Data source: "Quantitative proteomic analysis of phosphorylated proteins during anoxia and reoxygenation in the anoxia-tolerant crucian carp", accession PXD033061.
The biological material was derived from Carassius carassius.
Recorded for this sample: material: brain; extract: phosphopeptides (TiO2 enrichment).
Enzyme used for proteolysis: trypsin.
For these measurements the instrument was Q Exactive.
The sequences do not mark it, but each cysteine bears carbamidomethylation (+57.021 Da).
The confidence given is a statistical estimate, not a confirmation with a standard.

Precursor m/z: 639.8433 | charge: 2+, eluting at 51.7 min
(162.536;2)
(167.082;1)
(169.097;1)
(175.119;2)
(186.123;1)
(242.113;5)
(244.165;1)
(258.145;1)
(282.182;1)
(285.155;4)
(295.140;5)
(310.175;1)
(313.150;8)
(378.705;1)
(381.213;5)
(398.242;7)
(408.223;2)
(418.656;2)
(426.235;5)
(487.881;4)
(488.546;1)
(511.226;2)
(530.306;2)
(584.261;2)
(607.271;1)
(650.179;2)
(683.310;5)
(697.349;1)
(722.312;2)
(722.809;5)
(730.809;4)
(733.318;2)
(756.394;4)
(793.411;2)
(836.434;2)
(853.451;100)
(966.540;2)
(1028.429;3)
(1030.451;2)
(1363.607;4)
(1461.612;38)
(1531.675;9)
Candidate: SGPALPPEGNLAR [firm, 99%]
PTMs: none; Calculated monoisotopic mass: 1277.6728 Da; Error: -0.6 ppm; Intensity explained: 59%; Cleavages seen: 6 of 12; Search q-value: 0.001; Observed mass: 1277.672 Da
Interpreted peaks:
(162.536;2) (?)
(167.082;1) (?)
(169.097;1) (int. PA)
(175.119;2) (y1)
(186.123;1) (?)
(242.113;5) (b3)
(244.165;1) (?)
(258.145;1) (?)
(282.182;1) (int. PAL)
(285.155;4) (a4)
(295.140;5) (b4-H2O)
(310.175;1) (?)
(313.150;8) (b4)
(378.705;1) (y7²⁺)
(381.213;5) (?)
(398.242;7) (a5)
(408.223;2) (b5-H2O)
(418.656;2) (?)
(426.235;5) (b5)
(487.881;4) (?)
(488.546;1) (?)
(511.226;2) (?)
(530.306;2) (y5)
(584.261;2) (?)
(607.271;1) (?)
(650.179;2) (?)
(683.310;5) (?)
(697.349;1) (?)
(722.312;2) (?)
(722.809;5) (?)
(730.809;4) (?)
(733.318;2) (?)
(756.394;4) (y7)
(793.411;2) (?)
(836.434;2) (y8-NH3)
(853.451;100) (y8)
(966.540;2) (y9)
(1028.429;3) (?)
(1030.451;2) (?)
(1363.607;4) (?)
(1461.612;38) (?)
(1531.675;9) (?)